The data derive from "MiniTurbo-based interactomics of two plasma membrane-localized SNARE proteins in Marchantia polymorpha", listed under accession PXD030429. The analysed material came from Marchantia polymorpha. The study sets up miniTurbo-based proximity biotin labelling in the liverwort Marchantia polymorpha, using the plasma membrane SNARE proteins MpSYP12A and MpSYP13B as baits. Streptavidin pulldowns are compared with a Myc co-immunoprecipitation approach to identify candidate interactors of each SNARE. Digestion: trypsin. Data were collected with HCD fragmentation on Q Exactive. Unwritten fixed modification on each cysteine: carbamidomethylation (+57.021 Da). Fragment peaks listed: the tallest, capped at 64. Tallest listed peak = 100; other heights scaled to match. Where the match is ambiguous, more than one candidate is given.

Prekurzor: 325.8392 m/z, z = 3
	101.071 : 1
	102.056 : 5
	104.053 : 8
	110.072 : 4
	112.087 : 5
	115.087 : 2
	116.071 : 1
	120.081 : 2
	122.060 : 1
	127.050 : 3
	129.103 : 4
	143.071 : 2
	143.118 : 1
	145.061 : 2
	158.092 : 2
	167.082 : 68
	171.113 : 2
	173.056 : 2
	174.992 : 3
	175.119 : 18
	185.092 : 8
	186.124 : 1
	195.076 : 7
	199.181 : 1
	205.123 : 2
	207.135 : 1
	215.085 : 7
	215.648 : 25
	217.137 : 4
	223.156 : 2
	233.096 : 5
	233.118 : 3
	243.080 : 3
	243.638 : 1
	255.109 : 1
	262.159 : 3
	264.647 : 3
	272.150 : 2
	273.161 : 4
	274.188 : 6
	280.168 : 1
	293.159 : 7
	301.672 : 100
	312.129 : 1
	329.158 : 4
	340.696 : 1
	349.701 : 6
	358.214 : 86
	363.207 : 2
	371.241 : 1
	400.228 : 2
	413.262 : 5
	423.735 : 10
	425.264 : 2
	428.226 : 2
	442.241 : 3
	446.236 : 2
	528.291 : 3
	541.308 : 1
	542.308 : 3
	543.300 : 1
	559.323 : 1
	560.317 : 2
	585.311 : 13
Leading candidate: EMLGDRVR
Estimated confidence: 99%
Chemical formula: C39H70N14O13S
Monoisotopic mass: 974.4967 Da
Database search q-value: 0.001
Residues whose order the peaks leave open: none
Peak assignments:
| m/z | ion |
|---|---|
| 102.056 | a1 |
| 104.053 | immonium M |
| 112.087 | immonium R-NH3 |
| 143.118 | LG-CO internal |
| 145.061 | GD-CO internal |
| 158.092 | y1-NH3 |
| 171.113 | LG internal |
| 173.056 | GD internal |
| 175.119 | y1 |
| 207.135 | y3-NH3++ |
| 215.648 | y3++ |
| 233.096 | a2 |
| 243.080 | b2-H2O |
| 264.647 | y4-NH3++ |
| 273.161 | y4++ |
| 274.188 | y2 |
| 293.159 | y5-NH3++ |
| 301.672 | y5++ |
| 329.158 | GDR internal |
| 349.701 | y6-NH3++ |
| 358.214 | y6++ |
| 413.262 | y3-NH3 |
| 423.735 | y7++ |
| 428.226 | GDRV internal |
| 442.241 | LGDR internal |
| 528.291 | y4-NH3 |
| 585.311 | y5-NH3 |